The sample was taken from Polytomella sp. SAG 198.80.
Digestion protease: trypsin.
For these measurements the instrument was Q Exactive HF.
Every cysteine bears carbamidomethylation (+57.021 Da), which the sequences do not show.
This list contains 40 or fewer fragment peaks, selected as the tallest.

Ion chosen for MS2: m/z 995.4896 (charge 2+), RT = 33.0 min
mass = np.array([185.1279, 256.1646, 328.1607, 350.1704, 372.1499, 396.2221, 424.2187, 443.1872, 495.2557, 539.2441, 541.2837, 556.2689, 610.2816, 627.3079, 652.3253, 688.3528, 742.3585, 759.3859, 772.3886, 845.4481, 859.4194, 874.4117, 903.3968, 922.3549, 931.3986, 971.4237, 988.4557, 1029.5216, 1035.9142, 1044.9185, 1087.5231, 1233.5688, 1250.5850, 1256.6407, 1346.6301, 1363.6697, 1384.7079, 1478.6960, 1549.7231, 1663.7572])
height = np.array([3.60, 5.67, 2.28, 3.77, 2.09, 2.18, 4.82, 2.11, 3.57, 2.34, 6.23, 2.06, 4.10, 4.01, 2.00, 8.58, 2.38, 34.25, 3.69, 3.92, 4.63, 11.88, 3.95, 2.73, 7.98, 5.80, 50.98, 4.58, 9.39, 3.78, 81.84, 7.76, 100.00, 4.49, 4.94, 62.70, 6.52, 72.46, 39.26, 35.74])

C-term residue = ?
Residue: arginine (R).

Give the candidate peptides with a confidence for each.
ALAANADLYVNDAFGTAHR [99%]

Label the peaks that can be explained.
{"185.1279": "b2", "256.1646": "b3", "328.1607": "int. AANA", "372.1499": "int. ANAD", "424.2187": "b5-NH3", "495.2557": "b6-NH3", "541.2837": "y5", "610.2816": "b7-NH3", "627.3079": "b7", "688.3528": "y6", "742.3585": "y7-NH3", "759.3859": "y7", "874.4117": "y8", "971.4237": "y9-NH3", "988.4557": "y9", "1087.5231": "y10", "1233.5688": "y11-NH3", "1250.5850": "y11", "1363.6697": "y12", "1478.6960": "y13", "1549.7231": "y14"}

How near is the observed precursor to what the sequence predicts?
The mass error is -2.9 ppm, as the calculated m/z is 995.4925.

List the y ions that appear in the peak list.
y5, y6, y7, y8, y9, y10, y11, y12, y13 and y14.

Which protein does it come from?
Phosphoglycerate kinase (A6XGS2, Polytomella parva), residues 173 to 191.

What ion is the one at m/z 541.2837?
m/z 541.2837 is due to y5, that is, the last 5 residues (GTAHR), charge 1+.